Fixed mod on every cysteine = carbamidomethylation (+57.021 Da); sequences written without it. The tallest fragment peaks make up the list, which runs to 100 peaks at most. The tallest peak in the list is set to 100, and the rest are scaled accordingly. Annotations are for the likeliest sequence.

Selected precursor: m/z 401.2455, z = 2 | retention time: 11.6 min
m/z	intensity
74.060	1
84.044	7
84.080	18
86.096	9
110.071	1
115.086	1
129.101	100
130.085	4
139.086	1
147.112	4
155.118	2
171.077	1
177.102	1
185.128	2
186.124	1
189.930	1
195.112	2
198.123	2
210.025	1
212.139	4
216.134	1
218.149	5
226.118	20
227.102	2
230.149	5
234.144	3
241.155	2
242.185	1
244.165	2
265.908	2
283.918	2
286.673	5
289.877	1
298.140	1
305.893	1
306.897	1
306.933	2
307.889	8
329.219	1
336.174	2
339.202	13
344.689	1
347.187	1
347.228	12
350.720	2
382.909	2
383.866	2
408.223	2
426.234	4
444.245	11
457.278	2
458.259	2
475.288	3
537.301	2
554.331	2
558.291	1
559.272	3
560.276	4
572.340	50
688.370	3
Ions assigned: 74.060 a(1), 84.044 immonium Q-17, 84.080 immonium K-17, 86.096 immonium L/I, 129.101 y(1)-18, 130.085 y(1)-17, 147.112 y(1), 212.139 b(2)-18, 216.134 y(2)-18, 230.149 b(2), 234.144 y(2), 286.673 y(5)^2, 329.219 y(3)-18, 339.202 int(PQL), 347.228 y(3), 350.720 y(6)^2, 426.234 int(PQLS), 457.278 y(4)-18, 458.259 y(4)-17, 475.288 y(4), 554.331 y(5)-18, 572.340 y(5)
Likeliest peptide: TKPQLSK (confidence 0.90) or KTVQTPK (confidence 0.05)
More than one sequence is compatible with the scan.
Chemical formula: C35H64N10O11; Monoisotopic mass: 800.4756 Da; Neutral mass: 800.476 Da; Stretches of unproven order: none

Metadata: The sample was taken from Lathyrus oleraceus. Sample conditions: material: chloroplast membrane fraction; extract: sucrose gradient membrane fraction, in-gel tryptic digest. Proteins were cut into peptides with trypsin. Acquired on Orbitrap Eclipse.